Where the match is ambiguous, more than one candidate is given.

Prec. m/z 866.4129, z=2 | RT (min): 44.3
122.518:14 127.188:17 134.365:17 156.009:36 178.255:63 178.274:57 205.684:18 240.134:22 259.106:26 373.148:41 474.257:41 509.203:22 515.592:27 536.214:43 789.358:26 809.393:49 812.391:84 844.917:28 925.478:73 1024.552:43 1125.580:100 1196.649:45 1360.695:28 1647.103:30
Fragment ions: 1125.58 y10, 812.39 y7, 925.48 y8, 809.39 y15++, 1196.65 y11, 1024.55 y9, 536.21 b5, 474.26 y4, 373.15 b4, 789.36 b8-H2O, 259.11 b3
First choice: [+43.0058]-ASGNYATVISHNPETK - very likely
Monoisotopic mass: 1730.8224 Da
Mass error: -6.4 ppm
Matched intensity: 60%
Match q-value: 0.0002
Measured neutral mass: 1730.811 Da
Order not shown by the fragments: S2-G3, S10-N12, P13-K16

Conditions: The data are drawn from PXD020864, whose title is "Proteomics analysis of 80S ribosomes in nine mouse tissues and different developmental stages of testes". Sample: Mus musculus. The study profiles the protein composition of 80S monosomes purified from nine adult mouse tissues to look for tissue-specific ribosome heterogeneity. It also profiles testes at 1, 2, 3 and 4 weeks after birth to follow ribosome composition during testis development. The sample: material: brain; time: adult; extract: 80S ribosome (monosome) proteins. Protease used: trypsin. Instrument and fragmentation method: Orbitrap Fusion Lumos, HCD.